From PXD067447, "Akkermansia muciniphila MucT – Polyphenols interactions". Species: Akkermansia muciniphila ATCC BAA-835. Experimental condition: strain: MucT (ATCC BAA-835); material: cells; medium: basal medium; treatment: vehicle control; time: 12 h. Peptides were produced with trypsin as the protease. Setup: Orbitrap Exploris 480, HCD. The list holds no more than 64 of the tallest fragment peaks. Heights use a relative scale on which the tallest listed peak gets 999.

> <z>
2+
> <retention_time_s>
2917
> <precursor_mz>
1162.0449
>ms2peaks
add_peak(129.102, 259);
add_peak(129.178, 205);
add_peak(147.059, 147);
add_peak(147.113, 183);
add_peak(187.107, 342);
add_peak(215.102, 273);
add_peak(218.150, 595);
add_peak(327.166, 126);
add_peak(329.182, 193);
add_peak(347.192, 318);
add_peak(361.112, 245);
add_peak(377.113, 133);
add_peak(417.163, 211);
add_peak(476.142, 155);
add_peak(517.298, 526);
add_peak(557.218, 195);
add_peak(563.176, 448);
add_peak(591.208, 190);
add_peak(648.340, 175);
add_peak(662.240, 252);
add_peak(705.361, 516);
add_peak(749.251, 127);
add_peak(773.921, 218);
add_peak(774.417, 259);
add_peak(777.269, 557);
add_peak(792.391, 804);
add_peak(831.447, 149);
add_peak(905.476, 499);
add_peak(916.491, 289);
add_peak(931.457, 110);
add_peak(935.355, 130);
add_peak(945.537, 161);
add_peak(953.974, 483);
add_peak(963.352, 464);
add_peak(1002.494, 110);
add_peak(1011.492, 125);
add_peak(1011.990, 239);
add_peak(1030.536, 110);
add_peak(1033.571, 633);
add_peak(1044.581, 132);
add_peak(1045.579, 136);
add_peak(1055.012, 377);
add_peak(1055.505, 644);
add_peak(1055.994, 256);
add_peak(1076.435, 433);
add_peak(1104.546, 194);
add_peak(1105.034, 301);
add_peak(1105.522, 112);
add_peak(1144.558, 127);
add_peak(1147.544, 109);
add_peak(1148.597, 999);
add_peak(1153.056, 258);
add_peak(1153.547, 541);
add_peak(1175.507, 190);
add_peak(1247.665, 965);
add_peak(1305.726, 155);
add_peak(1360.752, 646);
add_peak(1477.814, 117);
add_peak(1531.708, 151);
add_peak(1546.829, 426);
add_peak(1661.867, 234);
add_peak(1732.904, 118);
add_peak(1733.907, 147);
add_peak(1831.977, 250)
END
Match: DVSDC[+71.0371]ADWLVDKLSGMGLEAK, high, 90%
Formula: C99H159N25O35S2; Calculated mass: 2322.0872 Da; Backbone bonds with an ion: 19 of 20; Taxon: Akkermansia muciniphila; Precursor neutral mass: 2322.075 Da; Order taken from the database: G17-L18
Interpreted peaks: 129.102 (y1-H2O), 147.113 (y1), 187.107 (a2), 215.102 (b2), 218.150 (y2), 329.182 (y3-H2O), 347.192 (y3), 377.113 (int(SDC[+71.0371])), 417.163 (b4), 476.142 (int(DC[+71.0371]AD)), 517.298 (y5), 591.208 (b5), 648.340 (y6), 662.240 (b6), 705.361 (y7), 773.921 (y14++), 774.417 (y14++ 13C), 777.269 (b7), 792.391 (y8), 905.476 (y9), 935.355 (a8), 953.974 (y17++), 963.352 (b8), 1011.492 (y18++), 1011.990 (y18++ 13C), 1033.571 (y10), 1055.012 (y19++), 1055.505 (y19++ 13C), 1076.435 (b9), 1104.546 (y20++), 1148.597 (y11), 1153.547 (precursor-NH3++), 1175.507 (b10), 1247.665 (y12), 1360.752 (y13), 1531.708 (b13), 1546.829 (y14), 1661.867 (y15), 1732.904 (y16), 1733.907 (y16 13C)